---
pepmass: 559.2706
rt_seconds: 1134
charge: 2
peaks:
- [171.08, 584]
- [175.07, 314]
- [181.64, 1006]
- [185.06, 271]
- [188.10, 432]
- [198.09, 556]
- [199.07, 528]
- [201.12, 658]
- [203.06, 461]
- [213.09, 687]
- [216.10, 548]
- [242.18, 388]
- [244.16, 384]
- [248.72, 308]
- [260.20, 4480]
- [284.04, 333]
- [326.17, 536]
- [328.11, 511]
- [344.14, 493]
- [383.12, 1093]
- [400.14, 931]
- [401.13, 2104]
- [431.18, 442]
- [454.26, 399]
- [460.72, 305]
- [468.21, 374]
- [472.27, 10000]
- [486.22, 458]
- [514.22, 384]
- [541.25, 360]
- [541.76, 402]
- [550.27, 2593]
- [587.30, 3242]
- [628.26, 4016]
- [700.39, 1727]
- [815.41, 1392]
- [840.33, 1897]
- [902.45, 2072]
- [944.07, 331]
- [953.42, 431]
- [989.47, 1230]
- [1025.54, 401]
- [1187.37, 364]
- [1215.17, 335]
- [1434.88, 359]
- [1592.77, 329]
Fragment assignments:
- 260.20: y2
- 472.27: y4
- 587.30: y5
- 700.39: y6
- 815.41: y7
- 902.45: y8
- 989.47: y9
- 216.10: b2
- 242.18: y2-H2O
- 454.26: y4-H2O
- 198.09: b2-H2O
- 199.07: b2-NH3
- 400.14: b4-H2O
- 401.13: b4-NH3
- 628.26: b6-H2O
- 840.33: b8-H2O
- 953.42: b9-H2O
- 188.10: a2
- 550.27: precursor-H2O^2
- 175.07: internal-SS
- 185.06: internal-SD-H2O
- 203.06: internal-SD
- 213.09: internal-DP
- 326.17: internal-IDP
- 328.11: internal-DPD
- 344.14: internal-DID
- 431.18: internal-SDID
Assignment: QSSDIDPDLK
How sure: very high, 99%
Modifications: none | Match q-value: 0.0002 | Source protein: V-type proton ATPase subunit d (VMA6, P32366) | Species: Saccharomyces cerevisiae | Precursor neutral mass: 1116.527 Da | Specificity: one end was not made by the enzyme | Order not fixed by the main ion series: P7-D8, L9-K10

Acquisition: In terms of species, the sample is from Saccharomyces cerevisiae. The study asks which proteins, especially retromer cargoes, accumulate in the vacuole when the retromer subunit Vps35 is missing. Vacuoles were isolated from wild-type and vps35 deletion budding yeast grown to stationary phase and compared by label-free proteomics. Sample conditions: strain: BY4741; material: isolated vacuoles; genotype: wild type; time: stationary phase. Protease: trypsin. These are HCD spectra acquired on Orbitrap Eclipse.